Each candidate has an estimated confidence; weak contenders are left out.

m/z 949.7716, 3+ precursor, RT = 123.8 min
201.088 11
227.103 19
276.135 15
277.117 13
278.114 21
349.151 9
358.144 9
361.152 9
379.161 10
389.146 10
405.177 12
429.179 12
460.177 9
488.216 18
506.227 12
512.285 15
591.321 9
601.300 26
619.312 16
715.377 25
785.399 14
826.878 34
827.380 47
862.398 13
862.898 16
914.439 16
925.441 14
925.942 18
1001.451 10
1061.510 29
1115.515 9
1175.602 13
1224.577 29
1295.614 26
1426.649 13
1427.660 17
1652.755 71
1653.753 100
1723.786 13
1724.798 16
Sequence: AGFETLVEGGYAPEMAYFEC[+57.0215]LHEVK [99%]
Molecular formula: C129H187N29O40S2
Calculated mass: 2846.2932 Da
Cleavages seen: 13 of 24
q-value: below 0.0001
Precursor neutral mass: 2846.293 Da
Fragment annotation: y4 at 512.285 | y6 +C[+57.0215]L at 785.399 | y7 +E at 914.439 | y8 +F at 1061.510 | y9 +Y at 1224.577 | y10 +A at 1295.614 | y11 +M at 1426.649 | y13 +PE at 1652.755 | y13++ at 826.878 | y14 +A at 1723.786 | y14++ at 862.398 | b3 +AGF at 276.135 | b4 +E at 405.177 | b5 +T at 506.227 | b6 +L at 619.312 | b5-H2O at 488.216 | b6-H2O at 601.300 | internal-PE at 227.103 | internal-FE at 277.117 | internal-GGY at 278.114 | internal-GGYA at 349.151 | internal-PEM at 358.144 | internal-APEM at 429.179 | y13++ M+1 at 827.380 | y14++ M+1 at 862.898 | y11 M+1 at 1427.660 | y13 M+1 at 1653.753 | y14 M+1 at 1724.798

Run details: Cleaved with trypsin. Spectra were acquired on Q Exactive.